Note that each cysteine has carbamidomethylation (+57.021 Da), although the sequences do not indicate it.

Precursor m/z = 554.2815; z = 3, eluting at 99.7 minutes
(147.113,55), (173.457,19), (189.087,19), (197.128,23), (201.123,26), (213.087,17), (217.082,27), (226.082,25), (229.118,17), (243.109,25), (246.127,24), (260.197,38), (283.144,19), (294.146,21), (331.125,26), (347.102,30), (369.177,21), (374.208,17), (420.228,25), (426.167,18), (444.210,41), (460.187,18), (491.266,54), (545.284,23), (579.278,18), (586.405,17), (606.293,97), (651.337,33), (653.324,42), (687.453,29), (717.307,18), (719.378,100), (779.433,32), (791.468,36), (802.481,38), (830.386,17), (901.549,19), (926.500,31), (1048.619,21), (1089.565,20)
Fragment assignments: y1 = 147.113, y2 = 260.197, y5 = 651.337, y6 = 779.433, y7 = 926.500, y8 = 1089.565, y8^2 = 545.284, y10^2 = 653.324, b2 = 243.109, b2-NH3 = 226.082
Proposed peptide: NQISEYFKDEFLK - near certain
Modified residues: none
Chemical formula: C77H113N17O24
Calculated monoisotopic mass: 1659.8144 Da
Share of listed intensity explained: 27%
Bonds covered: 8 of 12
Species: Fusobacterium nucleatum
Measured neutral mass: 1659.823 Da
Residues whose order the peaks leave open: N1-Q2, S4-E5, D9-F11
Further peaks fit a co-eluting peptide: ISDQISDAILDACLK, charge 3, m/z 554.62; its peaks: b2 = 201.123, y3 = 420.228, b4 = 444.210, y4 = 491.266, y5 = 606.293, y6 = 719.378, b8 = 830.386

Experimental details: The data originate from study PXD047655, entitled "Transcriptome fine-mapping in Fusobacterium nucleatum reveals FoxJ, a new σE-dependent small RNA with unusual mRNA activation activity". Species: Fusobacterium nucleatum subsp. nucleatum ATCC 23726. Recorded for this sample: strain: ATCC 23726; material: cells; genome: NZ_CP028109.1. Enzymatic digestion was performed using trypsin. Instrument: Orbitrap Fusion (fragmentation by HCD).